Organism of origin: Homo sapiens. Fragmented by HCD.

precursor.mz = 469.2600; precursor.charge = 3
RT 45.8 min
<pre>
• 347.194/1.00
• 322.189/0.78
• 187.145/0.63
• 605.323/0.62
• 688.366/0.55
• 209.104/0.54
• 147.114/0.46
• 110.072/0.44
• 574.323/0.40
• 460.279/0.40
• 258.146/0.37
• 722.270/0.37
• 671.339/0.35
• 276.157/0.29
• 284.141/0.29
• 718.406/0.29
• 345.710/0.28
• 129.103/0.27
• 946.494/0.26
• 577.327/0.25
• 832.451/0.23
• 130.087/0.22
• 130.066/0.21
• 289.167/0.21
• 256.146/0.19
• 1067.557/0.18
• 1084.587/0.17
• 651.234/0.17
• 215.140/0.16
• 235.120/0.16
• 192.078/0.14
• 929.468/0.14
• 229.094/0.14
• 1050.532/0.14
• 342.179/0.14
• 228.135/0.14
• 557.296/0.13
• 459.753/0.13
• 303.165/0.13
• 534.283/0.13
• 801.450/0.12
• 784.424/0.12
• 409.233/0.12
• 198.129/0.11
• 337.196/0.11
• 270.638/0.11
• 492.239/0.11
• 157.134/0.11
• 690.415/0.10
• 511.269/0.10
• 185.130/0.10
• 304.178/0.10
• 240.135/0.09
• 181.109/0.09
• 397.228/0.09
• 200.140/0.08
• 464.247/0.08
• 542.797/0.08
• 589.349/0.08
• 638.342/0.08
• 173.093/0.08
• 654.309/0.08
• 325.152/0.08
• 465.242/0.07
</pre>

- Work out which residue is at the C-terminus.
  Lysine (K)

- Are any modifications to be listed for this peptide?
  No.

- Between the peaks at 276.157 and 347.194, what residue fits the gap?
  The gap comes to 71.037. The residue that fits is alanine (A), residue mass 71.037.

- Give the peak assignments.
  - 147.11: y1 +K
- 276.16: y2 +E
- 347.19: y3 +A
- 460.28: y4 +L
- 574.32: y5 +N
- 688.37: y6 +N
- 801.45: y7 +L
- 1084.59: y9 +PW
- 542.80: y9^2
- 185.13: b2 +LA
- 322.19: b3 +H
- 605.32: b5 +PW
- 303.17: b5^2
- 718.41: b6 +L
- 832.45: b7 +N
- 946.49: b8 +N
- 129.10: y1-18
- 130.09: y1-17
- 258.15: y2-18
- 557.30: y5-17
- 671.34: y6-17
- 784.42: y7-17
- 1067.56: y9-17
- 534.28: y9-17^2
- 304.18: b3-18
- 929.47: b8-17
- 465.24: b8-17^2
- 157.13: a2
- 577.33: a5
- 690.42: a6
- 181.11: int(AH-28)
- 200.14: int(LN-28)
- 209.10: int(AH)
- 228.14: int(LN)
- 229.09: int(NN)
- 235.12: int(HP)
- 256.15: int(PW-28)
- 284.14: int(PW)
- 342.18: int(LNN)
- 397.23: int(PWL)
- 492.24: int(AHPW)
- 511.27: int(PWLN)
- 110.07: imm H

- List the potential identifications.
  LAHPWLNNLAEK
How sure: near certain, 99%

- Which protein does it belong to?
  Myosin light chain kinase 2, skeletal/cardiac muscle (MYLK2, Q9H1R3), residues 535 to 546.

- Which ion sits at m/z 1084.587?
  That's y9 at m/z 1084.587, in other words the last 9 residues (PWLNNLAEK), charge 1+.

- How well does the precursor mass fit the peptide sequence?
  We calculate m/z 469.2577, so the error is +4.8 ppm.

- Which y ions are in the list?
  y1, y2, y3, y4, y5, y6, y7 and y9.